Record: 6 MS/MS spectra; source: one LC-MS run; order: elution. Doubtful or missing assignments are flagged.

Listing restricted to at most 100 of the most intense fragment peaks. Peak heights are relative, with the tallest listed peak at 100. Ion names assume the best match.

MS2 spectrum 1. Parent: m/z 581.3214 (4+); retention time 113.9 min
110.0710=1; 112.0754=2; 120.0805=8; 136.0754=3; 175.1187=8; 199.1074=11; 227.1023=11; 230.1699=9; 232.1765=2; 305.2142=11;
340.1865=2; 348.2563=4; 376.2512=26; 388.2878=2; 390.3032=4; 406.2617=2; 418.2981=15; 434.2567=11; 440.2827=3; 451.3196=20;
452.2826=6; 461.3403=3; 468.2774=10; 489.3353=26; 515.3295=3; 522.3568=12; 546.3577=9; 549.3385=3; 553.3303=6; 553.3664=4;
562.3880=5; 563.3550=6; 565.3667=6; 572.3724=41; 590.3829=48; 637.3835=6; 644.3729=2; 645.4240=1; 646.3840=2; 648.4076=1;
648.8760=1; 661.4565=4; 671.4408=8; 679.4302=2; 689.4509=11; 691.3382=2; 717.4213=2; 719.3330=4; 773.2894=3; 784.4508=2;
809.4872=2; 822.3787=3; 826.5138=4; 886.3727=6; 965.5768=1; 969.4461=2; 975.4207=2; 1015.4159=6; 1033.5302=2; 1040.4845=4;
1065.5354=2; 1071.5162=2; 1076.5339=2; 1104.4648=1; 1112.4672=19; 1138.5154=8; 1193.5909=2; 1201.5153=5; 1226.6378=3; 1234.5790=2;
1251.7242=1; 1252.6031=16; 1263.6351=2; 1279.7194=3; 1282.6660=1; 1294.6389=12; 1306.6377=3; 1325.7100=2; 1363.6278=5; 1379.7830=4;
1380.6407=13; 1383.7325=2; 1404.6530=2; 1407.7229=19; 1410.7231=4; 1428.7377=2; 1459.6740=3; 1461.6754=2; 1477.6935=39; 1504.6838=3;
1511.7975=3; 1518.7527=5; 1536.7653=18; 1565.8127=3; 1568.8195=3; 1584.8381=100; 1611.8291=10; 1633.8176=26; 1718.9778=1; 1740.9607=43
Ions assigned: nothing assigned
Candidate: unknown

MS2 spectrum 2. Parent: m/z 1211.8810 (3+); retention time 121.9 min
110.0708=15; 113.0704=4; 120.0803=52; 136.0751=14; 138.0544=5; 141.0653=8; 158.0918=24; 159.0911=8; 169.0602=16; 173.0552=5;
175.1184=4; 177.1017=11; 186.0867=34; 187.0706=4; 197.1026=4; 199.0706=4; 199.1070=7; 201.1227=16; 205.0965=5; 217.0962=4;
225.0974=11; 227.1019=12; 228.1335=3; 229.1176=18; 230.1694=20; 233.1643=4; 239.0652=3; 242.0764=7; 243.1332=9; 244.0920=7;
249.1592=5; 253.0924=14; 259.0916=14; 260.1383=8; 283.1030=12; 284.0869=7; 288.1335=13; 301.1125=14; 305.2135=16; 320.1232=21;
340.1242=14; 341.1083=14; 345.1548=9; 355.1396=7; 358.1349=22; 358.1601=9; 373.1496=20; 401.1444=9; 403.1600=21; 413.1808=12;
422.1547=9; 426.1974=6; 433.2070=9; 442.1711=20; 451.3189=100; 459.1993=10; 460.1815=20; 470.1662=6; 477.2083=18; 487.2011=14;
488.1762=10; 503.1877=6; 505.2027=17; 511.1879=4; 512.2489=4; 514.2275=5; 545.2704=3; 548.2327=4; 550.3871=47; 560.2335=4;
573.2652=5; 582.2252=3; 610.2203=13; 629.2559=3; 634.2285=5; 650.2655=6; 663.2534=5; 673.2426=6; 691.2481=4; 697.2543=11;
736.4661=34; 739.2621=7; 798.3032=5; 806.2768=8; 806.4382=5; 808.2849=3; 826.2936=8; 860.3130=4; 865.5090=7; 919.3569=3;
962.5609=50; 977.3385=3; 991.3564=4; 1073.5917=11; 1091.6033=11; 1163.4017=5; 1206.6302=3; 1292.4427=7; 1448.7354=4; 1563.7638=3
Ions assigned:
- y1 +K(tmtpro), 451.3189
- y2 +V, 550.3871
- y3 +W, 736.4661
- y4 +E, 865.5090
- y5 +P, 962.5609
- y6 +E, 1091.6033
- y7 +D, 1206.6302
- y10 +GNA, 1448.7354
- y11 +D, 1563.7638
- b2 +NA, 186.0867
- b3 +D, 301.1125
- b4 +G, 358.1349
- b5 +F, 505.2027
- y6-H2O, 1073.5917
- b2-NH3, 169.0602
- b3-H2O, 283.1030
- b3-NH3, 284.0869
- b4-H2O, 340.1242
- b4-NH3, 341.1083
- b5-NH3, 488.1762
- a2, 158.0918
- a5, 477.2083
- int. DG, 173.0552
- int. GF-CO, 177.1017
- int. AD, 187.0706
- int. SH-CO, 197.1026
- int. EP-CO, 199.1070
- int. ID-CO, 201.1227
- int. GF, 205.0965
- int. SH, 225.0974
- int. EP, 227.1019
- int. ID, 229.1176
- int. LE, 243.1332
- int. ADG, 244.0920
- int. HD, 253.0924
- int. EE, 259.0916
- int. DGF, 320.1232
- int. DLE, 358.1601
- int. PEW, 413.1808
- int. EEY, 422.1547
- int. DGFI, 433.2070
- int. DLEE, 487.2011
- int. YSHD, 503.1877
- int. PEWV, 512.2489
- H immonium, 110.0708
- F immonium, 120.0803
- Y immonium, 136.0751
- W immonium, 159.0911
- cleaved tag, 305.2135
Candidate: NADGFIDLEEYIGDMYSHDGNADEPEWVK(tmtpro)
Posterior probability: 90%
Other candidates: none close

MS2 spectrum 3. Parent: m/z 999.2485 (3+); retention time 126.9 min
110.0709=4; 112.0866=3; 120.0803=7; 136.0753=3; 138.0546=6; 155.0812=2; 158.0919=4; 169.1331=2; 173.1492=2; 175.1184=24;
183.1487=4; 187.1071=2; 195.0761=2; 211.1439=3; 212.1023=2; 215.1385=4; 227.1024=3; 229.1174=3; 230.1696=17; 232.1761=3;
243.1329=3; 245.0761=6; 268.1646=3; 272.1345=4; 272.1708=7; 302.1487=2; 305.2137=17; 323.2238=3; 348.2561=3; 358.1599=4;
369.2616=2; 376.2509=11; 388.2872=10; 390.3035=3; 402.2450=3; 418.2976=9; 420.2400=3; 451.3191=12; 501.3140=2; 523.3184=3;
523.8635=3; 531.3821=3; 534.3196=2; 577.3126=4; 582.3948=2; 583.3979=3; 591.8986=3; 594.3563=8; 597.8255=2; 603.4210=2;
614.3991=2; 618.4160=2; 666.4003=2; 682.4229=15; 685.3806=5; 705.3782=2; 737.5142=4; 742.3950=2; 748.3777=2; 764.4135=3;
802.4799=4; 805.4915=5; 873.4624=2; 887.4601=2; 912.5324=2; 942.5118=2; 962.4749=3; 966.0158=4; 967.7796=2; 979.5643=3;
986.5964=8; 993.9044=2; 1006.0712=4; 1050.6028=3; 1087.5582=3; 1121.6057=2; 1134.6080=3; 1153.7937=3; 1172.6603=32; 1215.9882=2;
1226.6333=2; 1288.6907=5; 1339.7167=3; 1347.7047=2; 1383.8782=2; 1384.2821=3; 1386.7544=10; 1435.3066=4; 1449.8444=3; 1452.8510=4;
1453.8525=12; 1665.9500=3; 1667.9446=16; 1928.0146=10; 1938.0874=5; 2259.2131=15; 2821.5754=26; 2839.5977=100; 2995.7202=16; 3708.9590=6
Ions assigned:
- y1 +R, 175.1184
- y3 +LN, 402.2450
- y4 +V, 501.3140
- y5 +L, 614.3991
- y7 +ST, 802.4799
- y9 +AL, 986.5964
- y11 +GE, 1172.6603
- y13 +VD, 1386.7544
- y21, 2259.2131
- b1 +(tmtpro)-K(tmtpro), 737.5142
- b1 2+, 369.2616
- b4 2+ +PLV, 523.8635
- b9 2+, 805.4915
- b11 2+ +VD, 912.5324
- y1-NH3, 158.0919
- y2-NH3, 272.1345
- y14-H2O 2+, 742.3950
- y21-NH3 2+, 1121.6057
- precursor, 2995.7202
- R-NH3 immonium, 112.0866
- cleaved tag, 305.2137
Candidate: (tmtpro)-K(tmtpro)PLVIIAEDVDGEALSTLVLNR, carrying a sodium ion in place of a proton (+21.982 Da) at an undetermined site
Posterior probability: 40%
Other candidates: none close

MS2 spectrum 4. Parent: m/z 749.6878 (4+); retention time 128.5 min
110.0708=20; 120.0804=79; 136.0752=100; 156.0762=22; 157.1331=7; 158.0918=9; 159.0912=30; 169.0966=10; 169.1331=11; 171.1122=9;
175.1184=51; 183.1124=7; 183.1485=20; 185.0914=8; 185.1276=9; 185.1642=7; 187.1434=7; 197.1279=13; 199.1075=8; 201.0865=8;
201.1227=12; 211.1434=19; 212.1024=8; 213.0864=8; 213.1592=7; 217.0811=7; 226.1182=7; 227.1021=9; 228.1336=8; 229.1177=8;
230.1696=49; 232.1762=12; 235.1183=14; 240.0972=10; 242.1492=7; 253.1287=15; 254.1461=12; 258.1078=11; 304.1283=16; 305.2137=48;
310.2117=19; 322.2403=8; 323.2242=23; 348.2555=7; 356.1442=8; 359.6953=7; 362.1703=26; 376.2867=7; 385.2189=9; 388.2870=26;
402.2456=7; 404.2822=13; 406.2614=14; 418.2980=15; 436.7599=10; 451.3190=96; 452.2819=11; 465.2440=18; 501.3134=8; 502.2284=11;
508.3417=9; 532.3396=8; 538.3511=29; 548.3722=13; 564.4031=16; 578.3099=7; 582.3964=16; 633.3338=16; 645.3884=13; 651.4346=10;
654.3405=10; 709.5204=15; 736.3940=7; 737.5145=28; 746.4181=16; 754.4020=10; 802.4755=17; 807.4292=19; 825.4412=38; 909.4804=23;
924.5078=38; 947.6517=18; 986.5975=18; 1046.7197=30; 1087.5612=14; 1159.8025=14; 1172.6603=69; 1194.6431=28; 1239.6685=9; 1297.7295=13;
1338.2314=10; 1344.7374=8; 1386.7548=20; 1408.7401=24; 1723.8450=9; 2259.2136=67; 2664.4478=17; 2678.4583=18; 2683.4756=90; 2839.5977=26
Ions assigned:
- y1 +R, 175.1184
- y3 +LN, 402.2456
- y4 +V, 501.3134
- y7 +STL, 802.4755
- y9 +AL, 986.5975
- y11 +GE, 1172.6603
- y13 +VD(na), 1408.7401
- y16 +AED, 1723.8450
- y21, 2259.2136
- b1 +(tmtpro)-K(tmtpro), 737.5145
- b3 +PL, 947.6517
- b4 +V, 1046.7197
- b5 +I, 1159.8025
- y1-NH3, 158.0918
- y3-NH3, 385.2189
- a1, 709.5204
- int. GEA-H2O, 240.0972
- int. GEA, 258.1078
- int. PLV, 310.2117
- cleaved tag, 305.2137
Candidate: (tmtpro)-K(tmtpro)PLVIIAEDVDGEALSTLVLNR with a sodium ion in place of a proton (+21.982 Da) (unlocalised)
Posterior probability: 90%
Other candidates: none close

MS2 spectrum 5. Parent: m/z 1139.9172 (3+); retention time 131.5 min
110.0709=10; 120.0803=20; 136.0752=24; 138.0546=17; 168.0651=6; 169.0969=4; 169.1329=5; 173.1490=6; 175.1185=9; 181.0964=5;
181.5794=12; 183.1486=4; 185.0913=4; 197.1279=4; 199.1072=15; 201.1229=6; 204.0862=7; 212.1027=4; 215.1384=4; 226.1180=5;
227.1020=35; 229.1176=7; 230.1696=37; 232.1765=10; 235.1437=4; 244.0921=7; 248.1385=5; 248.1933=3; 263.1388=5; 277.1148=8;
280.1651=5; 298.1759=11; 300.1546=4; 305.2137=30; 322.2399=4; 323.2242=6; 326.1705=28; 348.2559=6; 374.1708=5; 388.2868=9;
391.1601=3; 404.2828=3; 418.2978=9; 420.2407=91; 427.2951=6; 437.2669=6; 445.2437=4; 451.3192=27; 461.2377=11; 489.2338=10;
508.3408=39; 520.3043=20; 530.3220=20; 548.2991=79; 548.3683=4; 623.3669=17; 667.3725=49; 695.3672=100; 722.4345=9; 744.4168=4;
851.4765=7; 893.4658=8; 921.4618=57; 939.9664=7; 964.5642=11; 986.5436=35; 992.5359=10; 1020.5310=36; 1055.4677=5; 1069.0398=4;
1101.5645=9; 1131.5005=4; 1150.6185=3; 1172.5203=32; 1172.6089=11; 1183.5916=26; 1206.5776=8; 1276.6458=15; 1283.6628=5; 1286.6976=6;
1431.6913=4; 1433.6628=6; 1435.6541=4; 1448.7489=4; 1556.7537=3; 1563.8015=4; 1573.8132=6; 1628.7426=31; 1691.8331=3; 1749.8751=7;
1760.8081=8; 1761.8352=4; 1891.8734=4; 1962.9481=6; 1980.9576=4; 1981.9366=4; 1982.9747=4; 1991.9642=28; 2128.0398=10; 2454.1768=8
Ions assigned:
- y1 +K(tmtpro), 451.3192
- y2 +G, 508.3408
- y3 +D, 623.3669
- y4 +V, 722.4345
- y5 +E, 851.4765
- y6 +I, 964.5642
- y7 +D(na), 1101.5645
- y8 +A, 1172.6089
- y10 +YI, 1448.7489
- y12 +EN, 1691.8331
- b1 +(tmtpro)-D, 420.2407
- b2 +Q, 548.2991
- b3 +F, 695.3672
- b5 +PE, 921.4618
- b6 +V, 1020.5310
- b7 +Y, 1183.5916
- b18, 2454.1768
- a2, 520.3043
- a3, 667.3725
- a5, 893.4658
- a6, 992.5359
- int. VP-CO, 169.1329
- int. PT-H2O, 181.0964
- int. VP, 197.1279
- int. PT, 199.1072
- int. TV, 201.1229
- int. PE, 227.1020
- int. EV, 229.1176
- int. VY-CO, 235.1437
- int. EN, 244.0921
- int. VY, 263.1388
- int. VPT-H2O, 280.1651
- int. VPT, 298.1759
- int. PEV, 326.1705
- int. FPE, 374.1708
- int. FEN, 391.1601
- int. PTVF, 445.2437
- int. YVPT, 461.2377
- int. PEVY, 489.2338
- F immonium, 120.0803
- Y immonium, 136.0752
- cleaved tag, 305.2137
Candidate: (tmtpro)-DQFPEVYVPTVFENYIADIEVDGK(tmtpro) with a sodium ion in place of a proton (+21.982 Da) (unlocalised)
Posterior probability: 90%
Other candidates: none close

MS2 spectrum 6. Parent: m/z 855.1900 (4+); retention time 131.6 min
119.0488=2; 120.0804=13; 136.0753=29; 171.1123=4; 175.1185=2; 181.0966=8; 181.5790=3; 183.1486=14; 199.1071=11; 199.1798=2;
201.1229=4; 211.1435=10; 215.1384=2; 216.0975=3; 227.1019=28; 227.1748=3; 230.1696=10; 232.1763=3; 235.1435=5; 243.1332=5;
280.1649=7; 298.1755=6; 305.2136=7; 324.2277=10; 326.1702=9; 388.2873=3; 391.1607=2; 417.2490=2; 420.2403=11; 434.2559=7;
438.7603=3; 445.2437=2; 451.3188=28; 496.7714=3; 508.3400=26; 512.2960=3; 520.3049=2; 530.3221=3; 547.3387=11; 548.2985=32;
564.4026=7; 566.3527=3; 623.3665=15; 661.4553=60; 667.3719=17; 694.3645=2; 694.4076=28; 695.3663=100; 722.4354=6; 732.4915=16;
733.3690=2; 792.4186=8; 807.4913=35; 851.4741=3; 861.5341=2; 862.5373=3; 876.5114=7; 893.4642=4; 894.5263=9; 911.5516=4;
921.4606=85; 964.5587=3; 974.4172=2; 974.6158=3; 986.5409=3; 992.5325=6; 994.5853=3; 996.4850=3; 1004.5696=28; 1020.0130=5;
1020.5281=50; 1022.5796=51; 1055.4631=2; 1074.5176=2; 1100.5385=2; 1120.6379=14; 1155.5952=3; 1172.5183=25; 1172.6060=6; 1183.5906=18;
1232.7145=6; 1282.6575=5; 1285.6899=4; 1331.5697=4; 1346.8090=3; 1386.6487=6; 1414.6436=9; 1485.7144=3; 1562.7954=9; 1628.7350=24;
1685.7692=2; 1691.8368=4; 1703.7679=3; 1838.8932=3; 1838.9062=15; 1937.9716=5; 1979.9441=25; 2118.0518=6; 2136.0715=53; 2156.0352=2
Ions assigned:
- y1 +K(tmtpro), 451.3188
- y2 +G, 508.3400
- y3 +D, 623.3665
- y4 +V, 722.4354
- y5 +E, 851.4741
- y6 +I, 964.5587
- y8 +AD(na), 1172.6060
- y9 +I, 1285.6899
- y11 +NY, 1562.7954
- y12 +E, 1691.8368
- y13 +F, 1838.9062
- y14 +V, 1937.9716
- y15 2+ +T, 1020.0130
- y16 +P, 2136.0715
- b1 +(tmtpro)-D, 420.2403
- b2 +Q, 548.2985
- b3 +F, 695.3663
- b4 +P, 792.4186
- b5 +E, 921.4606
- b6 +V, 1020.5281
- b7 +Y, 1183.5906
- b8 +V, 1282.6575
- y16-H2O, 2118.0518
- a2, 520.3049
- a3, 667.3719
- a5, 893.4642
- a6, 992.5325
- a7, 1155.5952
- int. PT-CO, 171.1123
- int. PT-H2O, 181.0966
- int. PT, 199.1071
- int. TV, 201.1229
- int. IE-CO, 215.1384
- int. PE, 227.1019
- int. IE, 243.1332
- int. VPT-H2O, 280.1649
- int. VPT, 298.1755
- int. PEV, 326.1702
- int. FEN, 391.1607
- int. PTVF, 445.2437
- F immonium, 120.0804
- Y immonium, 136.0753
- cleaved tag, 305.2136
Candidate: (tmtpro)-DQFPEVYVPTVFENYIADIEVDGK(tmtpro) plus a sodium ion in place of a proton (+21.982 Da), site not determined
Posterior probability: 90%
Other candidates: none close

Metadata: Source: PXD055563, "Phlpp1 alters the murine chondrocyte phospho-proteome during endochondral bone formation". The sample originates from Mus musculus. Experimental condition: material: chondrocytes; extract: total protein (unenriched); fraction: 12. The enzyme used for digestion was trypsin. Data were collected on Orbitrap Fusion Lumos.